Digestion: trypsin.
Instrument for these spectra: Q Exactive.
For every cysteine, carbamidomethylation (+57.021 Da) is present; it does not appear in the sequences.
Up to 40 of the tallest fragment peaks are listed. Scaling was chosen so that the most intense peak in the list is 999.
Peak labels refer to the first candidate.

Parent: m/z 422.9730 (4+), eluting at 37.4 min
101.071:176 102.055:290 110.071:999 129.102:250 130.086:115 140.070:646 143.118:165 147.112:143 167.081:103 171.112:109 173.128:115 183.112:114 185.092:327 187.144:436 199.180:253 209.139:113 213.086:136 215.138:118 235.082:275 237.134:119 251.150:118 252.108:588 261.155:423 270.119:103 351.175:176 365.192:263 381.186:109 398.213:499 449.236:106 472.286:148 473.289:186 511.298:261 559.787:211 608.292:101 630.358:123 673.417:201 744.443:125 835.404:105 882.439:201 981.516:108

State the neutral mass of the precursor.
1687.863 Da, from (m/z − 1.00728) × 4.

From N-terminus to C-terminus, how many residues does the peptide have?
Its length is 14 residues.

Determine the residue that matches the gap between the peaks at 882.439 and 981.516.
Gap of 99.077 observed, consistent with residue mass 99.068 for valine (V).

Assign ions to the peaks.
147.112: y1
261.155: y2
398.213: y3
511.298: y4
882.439: y7
981.516: y8
559.787: y9^2+
449.236: y11^3+
129.102: y1-H2O
130.086: y1-NH3
381.186: y3-NH3
608.292: y10-NH3^2+
213.086: b2-H2O
102.055: a1
187.144: internal-TL-CO
209.139: internal-HV-CO
215.138: internal-TL
237.134: internal-HV
251.150: internal-IH
252.108: internal-NH
351.175: internal-NHV
365.192: internal-LNH
101.071: immonium Q
110.071: immonium H

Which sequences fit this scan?
#1 ETLLNHVNEQIHNK	99%